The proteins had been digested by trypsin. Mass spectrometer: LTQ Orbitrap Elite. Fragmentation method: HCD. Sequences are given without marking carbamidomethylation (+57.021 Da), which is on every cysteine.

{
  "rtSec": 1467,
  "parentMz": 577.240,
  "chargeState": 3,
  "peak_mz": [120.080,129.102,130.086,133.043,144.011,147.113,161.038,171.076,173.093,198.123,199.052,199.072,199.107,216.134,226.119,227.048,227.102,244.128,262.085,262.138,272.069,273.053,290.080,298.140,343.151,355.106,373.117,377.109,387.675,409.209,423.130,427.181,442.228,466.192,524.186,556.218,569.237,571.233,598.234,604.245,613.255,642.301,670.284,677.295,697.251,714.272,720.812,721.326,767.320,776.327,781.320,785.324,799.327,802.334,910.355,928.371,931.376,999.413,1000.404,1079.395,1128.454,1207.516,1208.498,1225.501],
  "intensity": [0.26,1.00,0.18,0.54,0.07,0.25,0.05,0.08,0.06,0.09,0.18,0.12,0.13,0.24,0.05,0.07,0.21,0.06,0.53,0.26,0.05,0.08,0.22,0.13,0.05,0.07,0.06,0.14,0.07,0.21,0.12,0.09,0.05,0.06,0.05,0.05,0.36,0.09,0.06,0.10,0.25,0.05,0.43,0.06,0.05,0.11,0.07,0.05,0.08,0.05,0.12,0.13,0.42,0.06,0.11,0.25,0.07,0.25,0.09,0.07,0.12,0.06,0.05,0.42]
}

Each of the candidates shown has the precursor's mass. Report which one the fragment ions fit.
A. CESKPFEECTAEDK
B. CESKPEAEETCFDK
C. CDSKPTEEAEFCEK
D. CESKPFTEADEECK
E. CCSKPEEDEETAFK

Option: B; peptide: CESKPEAEETCFDK. Tally of matched b and y ions: 9 for A, 18 for B, 1 for C, 8 for D and 1 for E.

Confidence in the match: 0.99
Fragment annotation: {"imm. F": 120.080, "y1-H2O": 129.102, "y1-NH3": 130.086, "a1": 133.043, "y1": 147.113, "SK-H2O internal": 198.123, "PE-CO internal": 199.107, "SK internal": 216.134, "PE internal": 227.102, "y2-H2O": 244.128, "a2": 262.085, "y2": 262.138, "b2-H2O": 272.069, "b2": 290.080, "PEA internal": 298.140, "b3": 377.109, "y3": 409.209, "CFD internal": 423.130, "PEAE internal": 427.181, "ESKP internal": 442.228, "b8 2+": 466.192, "y9-NH3 2+": 556.218, "y4": 569.237, "prec-H2O 3+": 571.233, "y10-H2O 2+": 604.245, "y10 2+": 613.255, "y5": 670.284, "y11 2+": 677.295, "b6-NH3": 714.272, "y12 2+": 720.812, "y13-H2O 2+": 776.327, "y6-H2O": 781.320, "b7-NH3": 785.324, "y6": 799.327, "b7": 802.334, "y7-H2O": 910.355, "y7": 928.371, "b8": 931.376, "y8": 999.413, "y9": 1128.454, "y10-NH3": 1208.498, "y10": 1225.501}